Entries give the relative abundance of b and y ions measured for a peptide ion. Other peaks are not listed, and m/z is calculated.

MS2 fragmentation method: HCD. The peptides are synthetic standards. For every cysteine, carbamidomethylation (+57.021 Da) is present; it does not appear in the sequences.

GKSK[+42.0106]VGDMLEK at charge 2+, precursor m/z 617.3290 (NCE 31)
1048.534[100.0] "y9"
791.397[62.0] "y7"
692.328[57.0] "y6"
186.124[56.0] "b2"
147.113[53.0] "y1"
276.155[35.0] "y2"
961.502[30.0] "y8"
520.280[26.0] "y4"
958.503[24.0] "b9"
845.419[23.0] "b8"
1087.545[22.0] "b10"
542.330[19.0] "b5"
389.239[16.0] "y3"
443.261[13.0] "b4"
714.378[13.0] "b7"
588.818[6.0] "y10^2"
273.156[4.0] "b3"

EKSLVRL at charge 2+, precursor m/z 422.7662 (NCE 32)
587.388[100.0] "y5"
387.271[20.0] "y3"
500.355[18.0] "y4"
288.203[9.0] "y2"
357.219[7.0] "b6^2"
132.102[4.0] "y1"
358.245[4.0] "y6^2"
258.145[3.0] "b2"
715.482[2.0] "y6"
345.177[1.0] "b3"

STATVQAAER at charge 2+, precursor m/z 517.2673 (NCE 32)
574.294[100.0] "y5"
774.410[62.0] "y7"
845.448[62.0] "y8"
673.363[59.0] "y6"
446.236[50.0] "y4"
189.087[33.0] "b2"
175.119[19.0] "y1"
375.199[18.0] "y3"
361.172[13.0] "b4"
304.162[7.0] "y2"
337.185[7.0] "y6^2"
260.124[6.0] "b3"
287.651[2.0] "y5^2"
460.240[2.0] "b5"
730.373[2.0] "b8"
387.709[1.0] "y7^2"
423.227[1.0] "y8^2"

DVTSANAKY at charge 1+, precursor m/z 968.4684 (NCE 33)
659.299[100.0] "b7"
310.176[78.0] "y2"
215.103[55.0] "b2"
316.150[55.0] "b3"
495.256[55.0] "y4"
381.213[41.0] "y3"
566.293[32.0] "y5"
653.325[29.0] "y6"
754.373[28.0] "y7"
474.219[27.0] "b5"
588.262[27.0] "b6"
403.182[16.0] "b4"
853.441[11.0] "y8"

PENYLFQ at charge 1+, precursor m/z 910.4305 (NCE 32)
341.146[100.0] "b3"
504.209[67.0] "b4"
227.103[34.0] "b2"
617.293[18.0] "b5"
294.145[14.0] "y2"
764.361[10.0] "b6"
147.076[7.0] "y1"

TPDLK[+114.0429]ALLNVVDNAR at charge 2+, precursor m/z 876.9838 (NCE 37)
1084.611[100.0] "y10"
1013.574[56.0] "y9"
900.490[52.0] "y8"
314.135[46.0] "b3"
360.199[43.0] "y3"
787.406[39.0] "y7"
1326.749[33.0] "y11"
574.294[16.0] "y5"
475.226[13.0] "y4"
673.363[13.0] "y6"
175.119[11.0] "y1"
199.108[10.0] "b2"
427.219[10.0] "b4"
1554.860[10.0] "y13"
669.357[9.0] "b5"
740.394[7.0] "b6"
1439.833[7.0] "y12"
853.478[5.0] "b7"
246.156[4.0] "y2"
826.460[3.0] "y14^2"
720.420[2.0] "y12^2"
663.878[1.0] "y11^2"
966.562[1.0] "b8"